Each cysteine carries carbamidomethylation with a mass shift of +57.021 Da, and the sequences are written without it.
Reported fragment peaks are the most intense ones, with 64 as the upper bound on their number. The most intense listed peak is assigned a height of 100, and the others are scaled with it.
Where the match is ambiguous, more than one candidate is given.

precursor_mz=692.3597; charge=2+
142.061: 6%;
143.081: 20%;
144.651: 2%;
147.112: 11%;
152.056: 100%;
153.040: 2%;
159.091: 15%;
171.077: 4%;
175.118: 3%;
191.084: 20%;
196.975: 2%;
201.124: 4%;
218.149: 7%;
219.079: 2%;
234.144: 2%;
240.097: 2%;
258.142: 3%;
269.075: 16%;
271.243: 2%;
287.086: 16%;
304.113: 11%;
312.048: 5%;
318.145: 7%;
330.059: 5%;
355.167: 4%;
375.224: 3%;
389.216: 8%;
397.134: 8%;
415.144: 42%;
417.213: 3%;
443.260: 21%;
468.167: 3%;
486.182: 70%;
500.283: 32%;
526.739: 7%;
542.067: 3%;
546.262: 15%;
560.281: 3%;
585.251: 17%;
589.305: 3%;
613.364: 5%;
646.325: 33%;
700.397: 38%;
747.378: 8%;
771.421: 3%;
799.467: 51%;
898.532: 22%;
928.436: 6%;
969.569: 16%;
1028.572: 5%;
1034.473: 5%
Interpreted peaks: y1 +K at 147.112, y2 +A at 218.149, y4 +PQ at 443.260, y5 +G at 500.283, y6 +L at 613.364, y7 +S at 700.397, y8 +V at 799.467, y9 +V at 898.532, y10 +A at 969.569, b2 +[Formyl]-EE at 287.086, b3 +Q at 415.144, b4 +A at 486.182, b5 +V at 585.251, y2-NH3 at 201.124, b2-H2O at 269.075, b3-H2O at 397.134, b4-H2O at 468.167, int. SLG at 258.142
Sequence: [Formyl]-EEQAVVSLGPQAK, probability 90%
Chemical formula: C59H98N16O22
Precursor mass error: +0.5 ppm
Share of listed intensity explained: 54%
Backbone bonds with an ion: 10 of 12
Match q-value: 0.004
Observed mass: 1382.705 Da
Residues whose order the peaks leave open: E1-E2, P10-Q11

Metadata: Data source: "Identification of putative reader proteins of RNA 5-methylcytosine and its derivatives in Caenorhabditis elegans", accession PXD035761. Sample organism: Caenorhabditis elegans. Protease: trypsin. Tandem mass spectra were obtained on Q Exactive. The software merged each recognised isotope cluster into one peak at charge 1.